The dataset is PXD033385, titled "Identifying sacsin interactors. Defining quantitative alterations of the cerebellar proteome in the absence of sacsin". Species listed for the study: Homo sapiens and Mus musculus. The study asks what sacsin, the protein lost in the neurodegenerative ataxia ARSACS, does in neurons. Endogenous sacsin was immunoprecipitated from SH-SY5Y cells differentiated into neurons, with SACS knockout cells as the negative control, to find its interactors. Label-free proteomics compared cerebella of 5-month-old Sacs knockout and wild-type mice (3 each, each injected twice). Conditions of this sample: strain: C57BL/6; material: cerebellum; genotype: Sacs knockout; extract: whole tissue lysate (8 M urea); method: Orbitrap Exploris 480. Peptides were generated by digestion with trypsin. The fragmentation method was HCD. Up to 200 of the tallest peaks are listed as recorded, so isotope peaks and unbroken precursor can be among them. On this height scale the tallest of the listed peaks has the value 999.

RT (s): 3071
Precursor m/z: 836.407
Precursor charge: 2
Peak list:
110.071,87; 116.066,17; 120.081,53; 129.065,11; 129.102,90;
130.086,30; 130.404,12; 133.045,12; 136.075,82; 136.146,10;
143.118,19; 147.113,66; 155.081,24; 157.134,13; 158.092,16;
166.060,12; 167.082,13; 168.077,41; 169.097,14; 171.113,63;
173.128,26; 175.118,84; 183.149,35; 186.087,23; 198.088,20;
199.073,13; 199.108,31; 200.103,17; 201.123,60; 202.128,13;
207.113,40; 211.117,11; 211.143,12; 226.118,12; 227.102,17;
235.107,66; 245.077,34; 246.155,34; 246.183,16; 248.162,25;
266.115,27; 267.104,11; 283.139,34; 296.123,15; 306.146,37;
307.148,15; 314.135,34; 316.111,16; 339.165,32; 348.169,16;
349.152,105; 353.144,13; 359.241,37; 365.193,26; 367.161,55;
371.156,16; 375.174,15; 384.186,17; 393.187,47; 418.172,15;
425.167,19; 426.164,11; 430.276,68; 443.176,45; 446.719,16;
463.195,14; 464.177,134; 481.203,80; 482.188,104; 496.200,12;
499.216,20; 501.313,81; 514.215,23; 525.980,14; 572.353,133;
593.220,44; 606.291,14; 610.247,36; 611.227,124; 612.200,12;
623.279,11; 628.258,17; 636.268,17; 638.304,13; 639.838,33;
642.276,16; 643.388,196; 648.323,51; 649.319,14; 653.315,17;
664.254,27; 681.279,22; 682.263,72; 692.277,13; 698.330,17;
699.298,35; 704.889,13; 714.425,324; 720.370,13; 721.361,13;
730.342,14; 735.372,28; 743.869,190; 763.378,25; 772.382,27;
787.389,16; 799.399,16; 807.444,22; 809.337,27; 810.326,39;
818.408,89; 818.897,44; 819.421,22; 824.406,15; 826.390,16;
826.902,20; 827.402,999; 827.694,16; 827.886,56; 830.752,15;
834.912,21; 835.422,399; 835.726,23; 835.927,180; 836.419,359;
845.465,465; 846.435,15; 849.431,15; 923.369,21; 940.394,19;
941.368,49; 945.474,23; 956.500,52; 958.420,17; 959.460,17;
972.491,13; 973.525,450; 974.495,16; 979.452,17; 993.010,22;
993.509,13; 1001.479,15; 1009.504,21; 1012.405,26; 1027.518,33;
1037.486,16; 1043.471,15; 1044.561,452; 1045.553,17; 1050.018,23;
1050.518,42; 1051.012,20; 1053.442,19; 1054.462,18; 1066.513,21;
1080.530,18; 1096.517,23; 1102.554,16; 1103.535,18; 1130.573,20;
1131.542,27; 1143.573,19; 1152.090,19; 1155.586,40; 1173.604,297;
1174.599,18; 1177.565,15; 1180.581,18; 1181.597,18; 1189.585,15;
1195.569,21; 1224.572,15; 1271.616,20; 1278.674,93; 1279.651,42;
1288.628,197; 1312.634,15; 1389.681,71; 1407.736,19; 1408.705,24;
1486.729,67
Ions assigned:
  155.081 internal GP
  158.092 a2
  168.077 b2-H2O
  171.113 internal PT-CO
  175.118 y1
  186.087 b2
  199.108 internal PT
  200.103 internal AQ
  245.077 internal DE
  246.155 y2
  266.115 b3-NH3
  283.139 b3
  296.123 internal PTD-H2O
  314.135 internal PTD
  316.111 internal DEA
  359.241 y3
  367.161 b4-NH3
  371.156 internal GPTD
  384.186 b4
  430.276 y4
  443.176 internal PTDE
  481.203 b5-H2O
  482.188 b5-NH3
  499.216 b5
  501.313 y5
  514.215 internal PTDEA
  572.353 y6
  610.247 b6-H2O
  611.227 b6-NH3
  628.258 b6
  642.276 internal PTDEAQ
  643.388 y7
  681.279 b7-H2O
  682.263 b7-NH3
  699.298 b7
  714.425 y8
  743.869 y15++
  763.378 y16-H2O++
  772.382 y16++
  809.337 b8-H2O
  810.326 b8-NH3
  827.402 precursor-H2O++
  827.886 precursor-NH3++
  845.465 y9
  940.394 b9-H2O
  941.368 b9-NH3
  956.500 y10-NH3
  973.525 y10
  1012.405 b10-NH3
  1044.561 y11
  1155.586 y12-H2O
  1173.604 y12
  1174.599 y12 iso1
  1271.616 y13-NH3
  1288.628 y13
  1389.681 y14
  1486.729 y15
Suggested sequence: QGPTDEAQMAAAAALAR [99%]
Modified residues: none; Molecular formula: C68H114N22O25S; Intensity explained: 58%; Cleavages seen: 16 of 16; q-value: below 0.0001; Source protein: UBX domain-containing protein 6 (Ubxn6, Q99PL6); Position in protein: 46-62; Protein's organism: Mus musculus